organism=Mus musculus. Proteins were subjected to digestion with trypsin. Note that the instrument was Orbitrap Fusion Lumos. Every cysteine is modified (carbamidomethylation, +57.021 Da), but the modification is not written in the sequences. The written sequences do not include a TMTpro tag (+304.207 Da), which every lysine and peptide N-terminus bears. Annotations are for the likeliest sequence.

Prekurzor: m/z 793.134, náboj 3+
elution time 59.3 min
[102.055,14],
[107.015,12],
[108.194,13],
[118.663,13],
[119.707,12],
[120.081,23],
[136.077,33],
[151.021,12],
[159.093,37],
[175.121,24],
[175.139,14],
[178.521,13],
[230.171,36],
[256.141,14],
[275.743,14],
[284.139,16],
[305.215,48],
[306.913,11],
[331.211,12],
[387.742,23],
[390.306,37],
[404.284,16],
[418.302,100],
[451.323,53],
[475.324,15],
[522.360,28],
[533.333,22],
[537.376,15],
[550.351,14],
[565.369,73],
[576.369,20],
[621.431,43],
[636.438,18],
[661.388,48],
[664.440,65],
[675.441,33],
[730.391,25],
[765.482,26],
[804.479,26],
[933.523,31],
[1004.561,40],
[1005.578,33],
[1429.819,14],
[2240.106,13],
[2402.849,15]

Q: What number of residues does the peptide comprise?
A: It has 16 residues.

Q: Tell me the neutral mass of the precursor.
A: Taking the proton mass 1.00728 off the m/z and then multiplying by 3 gives 2376.380 Da.

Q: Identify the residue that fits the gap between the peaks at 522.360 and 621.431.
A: A difference of 99.071 is observed; it matches valine (V), residue mass 99.068.

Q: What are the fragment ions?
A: 451.323 -> y1, 522.360 -> y2, 621.431 -> y3, 475.324 -> b2, 576.369 -> b3, 675.441 -> b4, 804.479 -> b5, 933.523 -> b6, 1004.561 -> b7, 102.055 -> imm(E), 159.093 -> imm(W), 305.215 -> tag ion

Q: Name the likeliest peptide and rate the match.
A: AVTVEEAPWLGWIVAK
Posterior probability: 98%

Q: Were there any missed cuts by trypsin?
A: None present.